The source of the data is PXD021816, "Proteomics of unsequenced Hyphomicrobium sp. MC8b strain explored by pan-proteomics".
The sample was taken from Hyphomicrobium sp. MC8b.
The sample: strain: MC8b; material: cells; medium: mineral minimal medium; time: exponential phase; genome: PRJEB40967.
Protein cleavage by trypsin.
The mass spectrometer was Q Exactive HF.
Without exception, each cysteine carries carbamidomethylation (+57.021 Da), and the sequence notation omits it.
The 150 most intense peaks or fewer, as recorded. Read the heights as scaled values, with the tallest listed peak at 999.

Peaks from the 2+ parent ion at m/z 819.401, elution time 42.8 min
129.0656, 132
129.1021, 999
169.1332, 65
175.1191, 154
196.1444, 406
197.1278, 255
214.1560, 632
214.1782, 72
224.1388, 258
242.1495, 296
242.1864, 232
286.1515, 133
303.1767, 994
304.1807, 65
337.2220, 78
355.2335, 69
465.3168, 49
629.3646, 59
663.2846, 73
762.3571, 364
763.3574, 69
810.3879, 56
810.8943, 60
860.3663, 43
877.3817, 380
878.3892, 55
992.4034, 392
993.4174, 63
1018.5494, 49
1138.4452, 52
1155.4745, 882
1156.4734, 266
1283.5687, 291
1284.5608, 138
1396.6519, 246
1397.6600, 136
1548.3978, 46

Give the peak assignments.
175.1191  y1 +R
303.1767  y2 +Q
663.2846  y5 +MND
762.3571  y6 +V
877.3817  y7 +D
992.4034  y8 +D
1155.4745  y9 +Y
1283.5687  y10 +K
1396.6519  y11 +L
242.1495  b2 +QI
355.2335  b3 +L
286.1515  y2-NH3
1138.4452  y9-NH3
224.1388  b2-H2O
337.2220  b3-H2O
465.3168  b4-H2O
629.3646  b5-NH3
214.1560  a2
810.3879  precursor-H2O²⁺
242.1864  internal LK
304.1807  y2 13C
763.3574  y6 13C
810.8943  precursor-H2O²⁺ 13C
878.3892  y7 13C
1156.4734  y9 13C
1397.6600  y11 13C

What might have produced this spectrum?
QILKYDDVMNDQR
Confidence: very strong, 99%
Could also be: none found

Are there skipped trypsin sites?
Yes, 1: after K4.

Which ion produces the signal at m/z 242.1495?
The m/z 242.1495 peak is b2, meaning the first 2 residues (QI), charge 1+.

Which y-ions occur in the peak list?
y1, y2, y5, y6, y7, y8, y9, y10 and y11.